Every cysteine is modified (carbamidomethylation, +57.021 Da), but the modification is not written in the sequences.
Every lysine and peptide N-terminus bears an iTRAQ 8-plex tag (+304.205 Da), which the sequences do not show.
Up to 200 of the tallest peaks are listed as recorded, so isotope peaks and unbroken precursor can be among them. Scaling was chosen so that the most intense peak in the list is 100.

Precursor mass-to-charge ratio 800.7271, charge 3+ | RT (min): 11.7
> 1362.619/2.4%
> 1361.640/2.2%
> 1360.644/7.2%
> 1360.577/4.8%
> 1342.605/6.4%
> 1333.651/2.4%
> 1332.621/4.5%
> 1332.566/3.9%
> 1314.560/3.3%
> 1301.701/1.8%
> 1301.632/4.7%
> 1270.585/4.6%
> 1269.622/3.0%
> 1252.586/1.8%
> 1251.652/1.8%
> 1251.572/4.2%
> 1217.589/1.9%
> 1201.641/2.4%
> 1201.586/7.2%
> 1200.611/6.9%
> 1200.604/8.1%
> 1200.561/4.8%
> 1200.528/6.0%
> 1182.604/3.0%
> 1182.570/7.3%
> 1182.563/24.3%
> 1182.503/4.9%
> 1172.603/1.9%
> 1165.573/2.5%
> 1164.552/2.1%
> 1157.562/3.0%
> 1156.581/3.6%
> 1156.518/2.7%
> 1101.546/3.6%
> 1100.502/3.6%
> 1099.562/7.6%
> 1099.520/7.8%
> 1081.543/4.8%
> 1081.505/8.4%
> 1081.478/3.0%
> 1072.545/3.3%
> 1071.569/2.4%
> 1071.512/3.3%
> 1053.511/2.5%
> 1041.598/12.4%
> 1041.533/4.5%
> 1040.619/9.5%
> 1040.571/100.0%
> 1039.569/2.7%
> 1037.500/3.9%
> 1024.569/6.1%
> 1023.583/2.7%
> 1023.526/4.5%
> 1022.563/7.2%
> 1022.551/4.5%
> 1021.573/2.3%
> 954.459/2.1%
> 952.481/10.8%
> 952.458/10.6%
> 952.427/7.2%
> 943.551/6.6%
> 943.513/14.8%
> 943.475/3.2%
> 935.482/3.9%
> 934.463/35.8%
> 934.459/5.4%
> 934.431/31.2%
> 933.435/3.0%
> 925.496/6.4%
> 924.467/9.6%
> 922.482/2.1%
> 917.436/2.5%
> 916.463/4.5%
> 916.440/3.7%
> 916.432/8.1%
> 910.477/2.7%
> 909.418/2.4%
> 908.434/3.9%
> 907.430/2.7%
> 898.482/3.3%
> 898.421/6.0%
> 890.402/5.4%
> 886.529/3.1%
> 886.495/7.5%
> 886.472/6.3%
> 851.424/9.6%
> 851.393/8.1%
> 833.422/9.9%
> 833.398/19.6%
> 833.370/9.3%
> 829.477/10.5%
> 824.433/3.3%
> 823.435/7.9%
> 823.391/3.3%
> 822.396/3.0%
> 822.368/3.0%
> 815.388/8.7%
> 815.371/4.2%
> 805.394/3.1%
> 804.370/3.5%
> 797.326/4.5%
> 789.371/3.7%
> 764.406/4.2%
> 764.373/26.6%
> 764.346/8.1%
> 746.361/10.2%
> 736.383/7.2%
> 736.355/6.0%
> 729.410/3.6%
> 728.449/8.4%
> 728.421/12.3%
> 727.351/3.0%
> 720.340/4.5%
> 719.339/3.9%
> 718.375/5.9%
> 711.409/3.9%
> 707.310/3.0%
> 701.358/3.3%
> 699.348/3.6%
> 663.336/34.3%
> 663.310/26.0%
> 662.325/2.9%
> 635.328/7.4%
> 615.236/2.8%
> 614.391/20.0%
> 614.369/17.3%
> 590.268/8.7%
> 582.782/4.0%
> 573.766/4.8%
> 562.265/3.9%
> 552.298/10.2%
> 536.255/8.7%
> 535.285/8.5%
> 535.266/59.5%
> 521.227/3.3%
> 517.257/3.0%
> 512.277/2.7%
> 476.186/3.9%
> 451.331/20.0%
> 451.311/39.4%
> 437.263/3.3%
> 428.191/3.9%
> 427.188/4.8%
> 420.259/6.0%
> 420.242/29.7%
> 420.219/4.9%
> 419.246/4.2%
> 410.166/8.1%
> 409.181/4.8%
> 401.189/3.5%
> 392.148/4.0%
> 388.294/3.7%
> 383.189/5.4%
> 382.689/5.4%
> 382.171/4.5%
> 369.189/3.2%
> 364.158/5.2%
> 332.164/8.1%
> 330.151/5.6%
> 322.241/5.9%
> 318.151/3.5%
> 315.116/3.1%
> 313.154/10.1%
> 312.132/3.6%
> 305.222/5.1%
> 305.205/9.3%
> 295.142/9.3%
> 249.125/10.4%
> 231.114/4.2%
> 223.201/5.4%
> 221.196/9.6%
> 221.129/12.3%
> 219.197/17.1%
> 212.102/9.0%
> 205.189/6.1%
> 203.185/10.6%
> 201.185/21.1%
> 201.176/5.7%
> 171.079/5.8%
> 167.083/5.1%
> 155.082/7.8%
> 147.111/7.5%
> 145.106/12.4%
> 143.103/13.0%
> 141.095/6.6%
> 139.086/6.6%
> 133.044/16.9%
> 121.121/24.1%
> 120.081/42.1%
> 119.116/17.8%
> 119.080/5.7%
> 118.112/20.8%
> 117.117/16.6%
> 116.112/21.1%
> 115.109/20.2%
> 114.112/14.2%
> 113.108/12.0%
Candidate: DDQTSTFTCPGGTNYK - very high, 99%
Modified residues: only the fixed ones
Chemical formula: C88[13C]14H158N26[15N]2O36S
Calculated mass: 2399.1525 Da
Mass error: +2.9 ppm
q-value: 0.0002
Source protein: Thaumatin-like protein (Ahy_A02g009890, A0A445EIQ1)
Fragment assignments: tag reporter at 113.108 | tag reporter at 114.112 | tag reporter at 115.109 | tag reporter at 116.112 | tag reporter at 117.117 | tag reporter at 118.112 | tag reporter at 119.116 | tag reporter at 121.121 | imm(C(cam)) at 133.044 | internal-PG at 155.082 | internal-PGG at 212.102 | internal-TF-CO at 221.129 | internal-TF-H2O at 231.114 | internal-TF at 249.125 | b1 at 420.242 | y1 at 451.311 | y7-NH3²⁺ at 512.277 | b2-H2O at 517.257 | b2 at 535.266 | y2 at 614.391 | a3 at 635.328 | b3 at 663.336 | y3-NH3 at 711.409 | y3 at 728.421 | a4 at 736.383 | b4-H2O at 746.361 | b4 at 764.373 | y4 at 829.477 | b5-H2O at 833.398 | b5 at 851.393 | y5 at 886.495 | y6-H2O at 925.496 | y14²⁺ at 933.435 | b6-H2O at 934.431 | y6 at 943.513 | b6 at 952.458 | y7-H2O at 1022.563 | y7-NH3 at 1023.526 | y7 at 1040.571 | b7-H2O at 1081.505 | b7 at 1099.520 | b8-H2O at 1182.563 | y8-H2O at 1182.570 | b8 at 1200.561 | y8 at 1200.604 | y9 at 1301.632 | b9-H2O at 1342.605 | b9 at 1360.577

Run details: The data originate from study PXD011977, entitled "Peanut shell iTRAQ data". organism=Arachis hypogaea. Sample conditions: run type: fraction series; material: shell; extract: high-pH reversed-phase peptide fraction; itraq channels: mixed treatment conditions. Proteins were proteolysed with trypsin. Which instrument? TripleTOF 5600.